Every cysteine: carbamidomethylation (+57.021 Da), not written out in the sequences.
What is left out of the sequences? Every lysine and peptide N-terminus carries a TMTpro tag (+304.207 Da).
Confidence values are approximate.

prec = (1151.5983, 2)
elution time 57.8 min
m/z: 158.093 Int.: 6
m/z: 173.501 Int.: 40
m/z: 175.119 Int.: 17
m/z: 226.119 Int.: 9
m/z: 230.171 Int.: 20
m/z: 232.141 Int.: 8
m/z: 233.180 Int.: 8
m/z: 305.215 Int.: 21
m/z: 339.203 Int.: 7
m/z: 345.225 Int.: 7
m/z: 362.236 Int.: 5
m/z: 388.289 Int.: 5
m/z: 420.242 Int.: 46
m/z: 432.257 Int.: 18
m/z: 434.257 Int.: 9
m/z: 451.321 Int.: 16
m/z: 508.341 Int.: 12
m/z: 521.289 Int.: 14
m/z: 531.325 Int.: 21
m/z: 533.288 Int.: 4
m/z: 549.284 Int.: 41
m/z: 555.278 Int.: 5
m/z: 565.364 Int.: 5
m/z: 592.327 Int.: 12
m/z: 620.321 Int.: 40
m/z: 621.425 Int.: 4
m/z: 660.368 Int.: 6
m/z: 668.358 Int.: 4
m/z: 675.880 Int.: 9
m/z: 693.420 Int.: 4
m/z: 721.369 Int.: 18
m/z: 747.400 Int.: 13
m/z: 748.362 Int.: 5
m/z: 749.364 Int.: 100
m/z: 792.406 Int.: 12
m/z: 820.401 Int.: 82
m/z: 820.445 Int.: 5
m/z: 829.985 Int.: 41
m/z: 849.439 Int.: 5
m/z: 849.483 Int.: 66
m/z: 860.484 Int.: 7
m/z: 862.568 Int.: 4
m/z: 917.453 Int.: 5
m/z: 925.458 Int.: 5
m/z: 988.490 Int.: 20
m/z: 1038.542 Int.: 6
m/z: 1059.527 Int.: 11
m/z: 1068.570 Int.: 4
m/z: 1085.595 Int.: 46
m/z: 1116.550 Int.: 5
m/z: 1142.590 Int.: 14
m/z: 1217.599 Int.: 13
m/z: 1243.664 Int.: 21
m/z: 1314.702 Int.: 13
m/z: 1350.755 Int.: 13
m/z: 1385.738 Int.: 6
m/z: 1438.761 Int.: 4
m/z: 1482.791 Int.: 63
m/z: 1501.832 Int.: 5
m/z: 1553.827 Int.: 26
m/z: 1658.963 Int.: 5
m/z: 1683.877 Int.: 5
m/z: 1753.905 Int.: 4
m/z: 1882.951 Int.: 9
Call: DEAEAPAAGTPQLSEVSLGR, probability 0.99
Modifications: only the fixed ones
Theoretical neutral mass: 2301.1773 Da
Cleavages seen: 18 of 19
Source protein: Membrane-associated phosphatidylinositol transfer protein 3 (Pitpnm3, M0RDK4)
Organism: Rattus norvegicus
Peak annotations:
158.093 y_1-NH3
175.119 y_1
226.119 int PQ
232.141 y_2
305.215 tag ion
339.203 int PQL
345.225 y_3
420.242 b_1
432.257 y_4
521.289 a_2
531.325 y_5
549.284 b_2
555.278 int PQLSE
592.327 a_3
620.321 b_3
660.368 y_6
721.369 a_4
747.400 y_7
749.364 b_4
792.406 a_5
820.401 b_5
860.484 y_8
917.453 b_6
988.490 b_7
1059.527 b_8
1068.570 y_10-NH3
1085.595 y_10
1116.550 b_9
1142.590 parent-H2O²⁺
1217.599 b_10
1243.664 y_12
1314.702 y_13
1385.738 y_14
1482.791 y_15
1553.827 y_16
1753.905 y_18
1882.951 y_19

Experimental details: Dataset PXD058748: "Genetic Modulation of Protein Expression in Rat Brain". The sample material stems from Rattus norvegicus. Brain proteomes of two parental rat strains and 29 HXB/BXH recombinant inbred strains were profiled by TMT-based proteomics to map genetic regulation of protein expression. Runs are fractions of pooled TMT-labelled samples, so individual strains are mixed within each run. Experimental condition: material: whole brain. Peptides were generated by digestion with trypsin. Fragmentation by HCD; spectra measured on Orbitrap Fusion.